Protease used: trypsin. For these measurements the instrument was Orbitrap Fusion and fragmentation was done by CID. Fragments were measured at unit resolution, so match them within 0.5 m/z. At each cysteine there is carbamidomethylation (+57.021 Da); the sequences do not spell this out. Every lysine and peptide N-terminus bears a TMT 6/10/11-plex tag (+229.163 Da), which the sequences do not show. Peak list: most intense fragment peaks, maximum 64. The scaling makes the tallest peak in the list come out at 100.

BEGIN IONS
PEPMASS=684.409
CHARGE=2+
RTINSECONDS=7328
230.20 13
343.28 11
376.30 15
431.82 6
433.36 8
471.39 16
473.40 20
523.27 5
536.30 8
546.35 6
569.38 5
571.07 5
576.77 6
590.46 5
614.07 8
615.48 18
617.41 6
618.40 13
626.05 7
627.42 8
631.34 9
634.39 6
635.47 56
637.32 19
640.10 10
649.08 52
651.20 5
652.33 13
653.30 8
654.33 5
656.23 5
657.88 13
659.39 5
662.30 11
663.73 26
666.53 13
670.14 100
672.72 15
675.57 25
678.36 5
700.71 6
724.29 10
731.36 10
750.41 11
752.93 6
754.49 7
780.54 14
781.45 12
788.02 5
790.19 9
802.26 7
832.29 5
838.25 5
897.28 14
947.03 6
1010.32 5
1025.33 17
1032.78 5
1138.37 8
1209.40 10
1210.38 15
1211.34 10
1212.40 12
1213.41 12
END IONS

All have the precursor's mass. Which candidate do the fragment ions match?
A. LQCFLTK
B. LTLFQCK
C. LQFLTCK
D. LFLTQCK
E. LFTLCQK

LQFLTCK, option C.

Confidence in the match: 0.99
Assignments: b1+ at 343.28 | y1+ at 376.30 | b2+ at 471.39 | y2+ at 536.30 | a3+ at 590.46 | b3+ at 618.40 | y3+ at 637.32 | precursor-H2O++ at 675.57 | b4+ at 731.36 | y4+ at 750.41